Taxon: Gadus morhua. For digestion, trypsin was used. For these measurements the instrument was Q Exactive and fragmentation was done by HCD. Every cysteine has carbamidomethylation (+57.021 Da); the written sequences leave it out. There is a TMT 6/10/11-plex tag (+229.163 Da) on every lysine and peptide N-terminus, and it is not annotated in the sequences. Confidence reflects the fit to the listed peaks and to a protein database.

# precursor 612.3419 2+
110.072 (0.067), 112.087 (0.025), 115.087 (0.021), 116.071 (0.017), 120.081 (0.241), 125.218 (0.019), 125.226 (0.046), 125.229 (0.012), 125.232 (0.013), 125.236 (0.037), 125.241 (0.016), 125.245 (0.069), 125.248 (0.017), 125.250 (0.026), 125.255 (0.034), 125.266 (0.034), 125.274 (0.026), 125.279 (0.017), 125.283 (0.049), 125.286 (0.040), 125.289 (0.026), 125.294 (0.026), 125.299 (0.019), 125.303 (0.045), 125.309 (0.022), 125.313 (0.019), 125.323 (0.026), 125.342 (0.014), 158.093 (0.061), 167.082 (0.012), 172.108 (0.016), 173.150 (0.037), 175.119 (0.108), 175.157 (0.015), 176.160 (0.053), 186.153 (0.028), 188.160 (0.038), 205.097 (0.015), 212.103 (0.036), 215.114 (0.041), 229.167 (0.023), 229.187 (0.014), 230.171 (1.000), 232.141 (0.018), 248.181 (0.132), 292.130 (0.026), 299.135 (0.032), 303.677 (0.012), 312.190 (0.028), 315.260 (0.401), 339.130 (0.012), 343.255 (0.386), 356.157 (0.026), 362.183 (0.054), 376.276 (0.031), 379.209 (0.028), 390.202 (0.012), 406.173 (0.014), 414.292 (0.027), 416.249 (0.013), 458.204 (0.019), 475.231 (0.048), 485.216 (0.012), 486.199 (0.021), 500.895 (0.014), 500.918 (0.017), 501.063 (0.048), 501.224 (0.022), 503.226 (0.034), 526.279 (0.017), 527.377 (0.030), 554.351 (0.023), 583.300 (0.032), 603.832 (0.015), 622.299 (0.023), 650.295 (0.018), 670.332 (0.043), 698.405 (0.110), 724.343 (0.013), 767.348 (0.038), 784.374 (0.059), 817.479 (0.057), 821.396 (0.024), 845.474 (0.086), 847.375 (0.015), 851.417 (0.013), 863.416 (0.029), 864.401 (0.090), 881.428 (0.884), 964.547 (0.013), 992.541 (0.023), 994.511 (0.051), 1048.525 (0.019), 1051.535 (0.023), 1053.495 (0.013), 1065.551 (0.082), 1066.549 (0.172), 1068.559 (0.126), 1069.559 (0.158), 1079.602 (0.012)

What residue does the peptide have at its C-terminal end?
Arginine, i.e. R.

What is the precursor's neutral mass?
1222.669 Da; that is (m/z − 1.00728) times 2.

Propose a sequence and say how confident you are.
IPNSGFFGR - confident, 99%

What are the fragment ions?
cleaved tag (230.17) | y8 (881.43) | a1 (315.26) | b1 (343.26) | Imm-F (120.08) | b5 (698.41) | y1 (175.12) | y8-NH3 (864.40) | b6 (845.47) | y1-NH3 (158.09) | y7 (784.37) | a6 (817.48) | y3-NH3 (362.18) | y6 (670.33) | y2-NH3 (215.11) | y7-NH3 (767.35) | internal PN (212.10) | internal PNSGF (503.23) | y5 (583.30) | internal PNS (299.14) | y8-H2O (863.42) | y3 (379.21) | internal SGF (292.13) | internal PNSG (356.16) | Imm-R-NH3 (112.09) | b3 (554.35) | b7 (992.54) | y2 (232.14) | internal PNSGFF (650.30) | y4 (526.28) | precursor-NH3²⁺ (603.83) | internal GF (205.10) | internal NSGF (406.17) | a7 (964.55)

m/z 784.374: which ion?
Peak at m/z 784.374, assigned y7: the last 7 residues (NSGFFGR), charge 1+.

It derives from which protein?
Deleted in malignant brain tumors 1 protein-like (A0A8C4ZAT6), residues 488 to 496; it is shared, with other genes numbering 4.

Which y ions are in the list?
y1, y2, y3, y4, y5, y6, y7 and y8.

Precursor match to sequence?
Calculation gives m/z 612.3403, hence an error of +2.5 ppm.